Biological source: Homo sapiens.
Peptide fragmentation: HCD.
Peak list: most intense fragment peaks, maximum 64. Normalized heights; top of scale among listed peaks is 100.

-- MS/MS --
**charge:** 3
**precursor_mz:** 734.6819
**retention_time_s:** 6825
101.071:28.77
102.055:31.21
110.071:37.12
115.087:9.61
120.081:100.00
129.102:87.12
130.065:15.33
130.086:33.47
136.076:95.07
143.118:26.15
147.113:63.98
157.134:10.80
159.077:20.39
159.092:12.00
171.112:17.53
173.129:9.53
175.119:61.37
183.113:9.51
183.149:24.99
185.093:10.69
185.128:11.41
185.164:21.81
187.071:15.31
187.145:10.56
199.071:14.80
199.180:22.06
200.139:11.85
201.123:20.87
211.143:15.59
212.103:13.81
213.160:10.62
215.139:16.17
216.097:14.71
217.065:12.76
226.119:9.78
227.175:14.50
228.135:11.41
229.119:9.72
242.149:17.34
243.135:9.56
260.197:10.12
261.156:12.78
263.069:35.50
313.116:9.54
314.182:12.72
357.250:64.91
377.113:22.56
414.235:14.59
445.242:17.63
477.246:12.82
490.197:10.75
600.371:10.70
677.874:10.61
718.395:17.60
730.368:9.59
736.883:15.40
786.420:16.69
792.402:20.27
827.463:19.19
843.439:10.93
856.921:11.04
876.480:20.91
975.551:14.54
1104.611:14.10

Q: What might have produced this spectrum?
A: M(ox)DNLESQTYEVFEKDPIK
P(correct): 0.99

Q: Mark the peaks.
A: y1+ +K = 147.113, y2+ +I = 260.197, y3+ +P = 357.250, y5+ +KD = 600.371, y7+ +FE = 876.480, y8+ +V = 975.551, y13++ = 792.402, y14++ +E = 856.921, b2+ +M(ox)D = 263.069, b3+ +N = 377.113, b4+ +L = 490.197, y1-H2O+ = 129.102, y1-NH3+ = 130.086, b2-CH4SO+ = 199.071, b3-CH4SO+ = 313.116, Imm-Q = 101.071, Imm-E = 102.055, Imm-F = 120.081, Imm-Y = 136.076

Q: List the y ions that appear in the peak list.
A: y1, y2, y3, y5, y7, y8, y13 and y14.